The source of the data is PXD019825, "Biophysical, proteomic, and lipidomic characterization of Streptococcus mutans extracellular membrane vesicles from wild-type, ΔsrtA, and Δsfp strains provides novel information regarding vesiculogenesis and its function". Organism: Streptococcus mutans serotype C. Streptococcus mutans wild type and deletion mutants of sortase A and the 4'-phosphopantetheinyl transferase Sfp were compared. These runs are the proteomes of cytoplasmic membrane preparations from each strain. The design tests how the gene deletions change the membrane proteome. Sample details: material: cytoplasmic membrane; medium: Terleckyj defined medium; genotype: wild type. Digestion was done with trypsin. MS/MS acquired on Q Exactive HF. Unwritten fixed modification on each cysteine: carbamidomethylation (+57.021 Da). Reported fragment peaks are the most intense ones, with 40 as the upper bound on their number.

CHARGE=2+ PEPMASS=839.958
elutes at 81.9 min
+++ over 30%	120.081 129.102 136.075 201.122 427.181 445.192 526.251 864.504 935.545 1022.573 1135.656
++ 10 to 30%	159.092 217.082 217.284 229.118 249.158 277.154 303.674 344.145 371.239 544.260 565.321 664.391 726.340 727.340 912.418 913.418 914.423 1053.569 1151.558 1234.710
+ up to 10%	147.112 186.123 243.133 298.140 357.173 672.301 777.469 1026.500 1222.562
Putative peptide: DIDTVISASIVGHPVR [confident, 99%]
Modified residues: none
Elemental formula: C73H123N21O24
Explained intensity: 61%
Bonds covered: 11 of 15
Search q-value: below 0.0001
From protein: Probable nitronate monooxygenase (fabK, A0AAX1K2D7)
Species: Streptococcus mutans
Neutral mass: 1677.901 Da
Residues the ladder does not order: D1-I2, G12-H13, P14-R16
Interpreted peaks:
201.122 → a2
217.082 → int DT
229.118 → b2
344.145 → b3
371.239 → y3
427.181 → b4-H2O
445.192 → b4
526.251 → b5-H2O
544.260 → b5
565.321 → y5
664.391 → y6
777.469 → y7
864.504 → y8
935.545 → y9
1022.573 → y10
1135.656 → y11
1234.710 → y12